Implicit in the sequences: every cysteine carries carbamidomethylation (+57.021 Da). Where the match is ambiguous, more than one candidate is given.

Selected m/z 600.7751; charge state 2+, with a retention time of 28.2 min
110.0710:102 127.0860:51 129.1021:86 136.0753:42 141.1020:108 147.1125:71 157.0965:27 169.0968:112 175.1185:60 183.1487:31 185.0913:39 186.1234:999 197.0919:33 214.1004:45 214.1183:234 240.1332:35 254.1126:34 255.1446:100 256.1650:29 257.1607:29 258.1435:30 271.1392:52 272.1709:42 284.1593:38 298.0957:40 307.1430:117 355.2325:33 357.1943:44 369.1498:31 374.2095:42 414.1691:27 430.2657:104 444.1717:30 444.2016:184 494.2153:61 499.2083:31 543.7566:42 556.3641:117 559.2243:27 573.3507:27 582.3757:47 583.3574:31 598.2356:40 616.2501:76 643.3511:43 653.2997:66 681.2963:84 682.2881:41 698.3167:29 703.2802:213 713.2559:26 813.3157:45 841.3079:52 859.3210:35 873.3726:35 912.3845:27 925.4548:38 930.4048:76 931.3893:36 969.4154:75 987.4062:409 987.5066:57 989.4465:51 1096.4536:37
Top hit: NVGGGLSGDHCK
Match confidence: 99%
Other candidates: nothing close
Mods: only the fixed ones
Molecular formula: C47H77N17O18S
Theoretical neutral mass: 1199.5353 Da
Precursor mass error: +0.3 ppm
Share of listed intensity explained: 53%
Protein: Complement component C8 alpha chain (C8A, P07357)
Protein positions: 389-400
Peak annotations:
- y(1), 147.1125
- y(2), 307.1430
- y(3), 444.2016
- y(4), 559.2243
- y(5), 616.2501
- y(6), 703.2802
- y(9), 930.4048
- y(10)(2+), 494.2153
- y(11)(2+), 543.7566
- b(2), 214.1183
- b(3), 271.1392
- y(1)-H2O, 129.1021
- y(5)-H2O, 598.2356
- y(10)-H2O, 969.4154
- b(2)-NH3, 197.0919
- b(3)-NH3, 254.1126
- a(2), 186.1234
- int VG, 157.0965
- int GLS-H2O, 240.1332
- int GLS, 258.1435
- int HC, 298.0957
- imm(H), 110.0710

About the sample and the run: The sample was obtained from Homo sapiens. Experimental condition: clinical group: histologically normal; time: adult; material: ovary; extract: basic reversed-phase peptide fractionation; method: basic reversed-phase fractionation, LTQ Orbitrap Elite; fraction: 06. Peptides were fragmented with HCD.